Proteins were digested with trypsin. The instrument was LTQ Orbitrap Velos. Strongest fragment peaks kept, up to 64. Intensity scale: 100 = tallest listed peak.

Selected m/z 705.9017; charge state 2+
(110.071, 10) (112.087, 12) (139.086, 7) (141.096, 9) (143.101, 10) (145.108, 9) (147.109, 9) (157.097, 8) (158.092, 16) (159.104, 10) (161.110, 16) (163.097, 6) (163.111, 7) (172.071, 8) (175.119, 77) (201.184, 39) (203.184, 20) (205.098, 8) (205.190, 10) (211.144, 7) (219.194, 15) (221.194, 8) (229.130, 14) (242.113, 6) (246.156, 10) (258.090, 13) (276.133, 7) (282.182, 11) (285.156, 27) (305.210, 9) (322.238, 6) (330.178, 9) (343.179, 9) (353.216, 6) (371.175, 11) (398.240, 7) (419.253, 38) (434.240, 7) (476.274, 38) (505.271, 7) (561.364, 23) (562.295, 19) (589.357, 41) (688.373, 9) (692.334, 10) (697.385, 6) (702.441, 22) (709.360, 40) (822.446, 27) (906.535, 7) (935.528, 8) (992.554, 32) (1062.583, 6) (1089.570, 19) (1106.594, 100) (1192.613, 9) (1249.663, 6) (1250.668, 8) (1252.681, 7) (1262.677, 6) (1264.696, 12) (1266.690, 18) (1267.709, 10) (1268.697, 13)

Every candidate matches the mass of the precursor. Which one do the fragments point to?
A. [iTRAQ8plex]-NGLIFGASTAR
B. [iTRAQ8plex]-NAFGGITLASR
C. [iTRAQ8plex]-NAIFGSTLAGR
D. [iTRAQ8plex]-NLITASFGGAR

Option A, [iTRAQ8plex]-NGLIFGASTAR.

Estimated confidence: 99%
Labelled peaks: 175.12 y1 | 246.16 y2 | 434.24 y4 | 505.27 y5 | 562.30 y6 | 709.36 y7 | 822.45 y8 | 935.53 y9 | 992.55 y10 | 419.25 b1 | 476.27 b2 | 589.36 b3 | 702.44 b4 | 906.54 b6 | 158.09 y1-17 | 229.13 y2-17 | 330.18 y3-17 | 692.33 y7-17 | 561.36 a3 | 697.39 p-17^2+ | 205.10 int. FG | 276.13 int. FGA | 112.09 imm(R-17) | 305.21 intact tag